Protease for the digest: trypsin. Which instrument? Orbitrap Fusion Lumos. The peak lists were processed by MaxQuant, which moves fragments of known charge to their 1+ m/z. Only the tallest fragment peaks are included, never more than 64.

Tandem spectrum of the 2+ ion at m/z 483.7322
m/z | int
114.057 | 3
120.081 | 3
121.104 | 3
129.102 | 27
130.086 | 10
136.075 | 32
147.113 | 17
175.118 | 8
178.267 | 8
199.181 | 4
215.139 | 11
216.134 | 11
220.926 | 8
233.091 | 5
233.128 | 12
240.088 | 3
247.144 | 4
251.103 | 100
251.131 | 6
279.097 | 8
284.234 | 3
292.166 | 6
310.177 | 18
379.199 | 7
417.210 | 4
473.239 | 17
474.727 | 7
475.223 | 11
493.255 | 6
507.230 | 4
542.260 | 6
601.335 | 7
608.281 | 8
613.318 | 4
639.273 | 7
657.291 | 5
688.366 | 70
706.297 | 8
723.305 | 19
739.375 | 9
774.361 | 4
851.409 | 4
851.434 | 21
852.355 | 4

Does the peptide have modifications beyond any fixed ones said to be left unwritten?
Nope.

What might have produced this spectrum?
DYSKYYK
Conf.: 0.99
Competing matches: none

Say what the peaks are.
- 251.103: a2
- 688.366: y5
- 136.075: immonium Y
- 129.102: y1-H2O
- 851.434: y6
- 310.177: y2
- 147.113: y1
- 473.239: y3
- 216.134: int(SK)
- 475.223: p-NH3++
- 130.086: y1-NH3
- 279.097: b2
- 601.335: y4
- 474.727: p-H2O++
- 379.199: int(YSK)
- 639.273: b5-H2O
- 542.260: int(YSKY)
- 292.166: y2-H2O
- 657.291: b5
- 417.210: y6-H2O++